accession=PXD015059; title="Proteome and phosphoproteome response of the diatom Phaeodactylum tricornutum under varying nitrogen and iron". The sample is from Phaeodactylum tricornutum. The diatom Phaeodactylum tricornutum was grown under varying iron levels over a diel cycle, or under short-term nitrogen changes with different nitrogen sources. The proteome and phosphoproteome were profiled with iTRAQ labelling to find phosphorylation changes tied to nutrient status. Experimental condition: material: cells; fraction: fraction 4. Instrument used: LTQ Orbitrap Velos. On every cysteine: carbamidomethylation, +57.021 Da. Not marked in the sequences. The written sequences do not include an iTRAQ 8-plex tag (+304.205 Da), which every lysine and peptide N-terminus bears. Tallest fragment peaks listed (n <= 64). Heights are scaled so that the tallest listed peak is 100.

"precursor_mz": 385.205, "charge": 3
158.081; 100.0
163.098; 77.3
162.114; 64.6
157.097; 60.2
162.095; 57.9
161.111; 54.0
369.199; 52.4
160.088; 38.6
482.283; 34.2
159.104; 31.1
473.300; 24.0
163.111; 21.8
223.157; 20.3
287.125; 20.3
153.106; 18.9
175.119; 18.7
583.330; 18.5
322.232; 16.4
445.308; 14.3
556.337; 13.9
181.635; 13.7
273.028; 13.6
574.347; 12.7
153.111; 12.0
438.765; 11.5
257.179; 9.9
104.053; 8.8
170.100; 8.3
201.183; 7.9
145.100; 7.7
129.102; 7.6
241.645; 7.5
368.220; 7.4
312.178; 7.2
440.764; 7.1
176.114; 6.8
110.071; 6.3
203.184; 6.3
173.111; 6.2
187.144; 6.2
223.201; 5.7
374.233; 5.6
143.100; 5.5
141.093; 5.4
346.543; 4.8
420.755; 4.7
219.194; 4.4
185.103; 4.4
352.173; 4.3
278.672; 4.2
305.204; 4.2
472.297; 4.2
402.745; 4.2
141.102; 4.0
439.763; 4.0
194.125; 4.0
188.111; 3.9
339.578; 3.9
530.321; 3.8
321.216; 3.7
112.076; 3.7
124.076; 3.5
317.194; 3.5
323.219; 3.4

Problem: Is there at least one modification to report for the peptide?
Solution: Yes, it bears phosphorylation on S1.

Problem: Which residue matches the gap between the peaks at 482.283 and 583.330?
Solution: The residue mass of threonine (T) is 101.048, which matches the gap of 101.047.

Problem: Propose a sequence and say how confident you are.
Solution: S[Phospho]VTLGHR
How sure: almost certain

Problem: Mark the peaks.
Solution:
- 110.071: immonium H
- 175.119: y1
- 185.103: y3 2+
- 241.645: y4 2+
- 312.178: y2
- 352.173: y3-NH3
- 369.199: y3
- 473.300: b2-H3PO4
- 482.283: y4
- 574.347: b3-H3PO4
- 583.330: y5

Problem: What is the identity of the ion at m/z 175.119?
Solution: The identity of the m/z 175.119 peak is y1: the last residue (R), charge 1+.

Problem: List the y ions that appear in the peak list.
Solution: y1, y2, y3, y4 and y5.